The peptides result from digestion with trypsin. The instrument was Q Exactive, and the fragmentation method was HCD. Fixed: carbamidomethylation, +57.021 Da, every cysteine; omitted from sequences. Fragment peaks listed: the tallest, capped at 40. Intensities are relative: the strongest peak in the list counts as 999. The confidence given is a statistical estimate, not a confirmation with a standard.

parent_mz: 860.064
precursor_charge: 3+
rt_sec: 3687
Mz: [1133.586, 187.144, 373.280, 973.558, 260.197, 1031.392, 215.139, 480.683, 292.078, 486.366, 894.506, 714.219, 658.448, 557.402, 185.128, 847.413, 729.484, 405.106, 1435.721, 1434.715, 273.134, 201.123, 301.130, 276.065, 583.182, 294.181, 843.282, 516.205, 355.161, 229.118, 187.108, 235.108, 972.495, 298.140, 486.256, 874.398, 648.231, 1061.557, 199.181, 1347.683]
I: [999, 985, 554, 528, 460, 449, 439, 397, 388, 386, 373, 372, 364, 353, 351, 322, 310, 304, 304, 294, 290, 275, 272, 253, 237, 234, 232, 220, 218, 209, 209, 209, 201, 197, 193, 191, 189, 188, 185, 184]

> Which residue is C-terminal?
K = lysine.

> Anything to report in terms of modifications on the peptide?
None.

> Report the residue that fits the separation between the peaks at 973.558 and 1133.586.
With a residue mass of 160.031, cysteine (C) with carbamidomethylation matches the gap of 160.028.

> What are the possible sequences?
MCSYGDFVALSDVCDEATALLIK
Confidence in the match: 90%

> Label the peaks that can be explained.
ion	m/z
internal AL	185.128
y3 2+	187.144
internal LS	201.123
y2	260.197
internal CD	276.065
b2	292.078
y3	373.280
internal CDE	405.106
y4	486.366
y5	557.402
y6	658.448
b6	714.219
y7	729.484
b7-H2O	843.282
y9	973.558
b9	1031.392
y10	1133.586
y12	1347.683
y13	1434.715
y13 13C	1435.721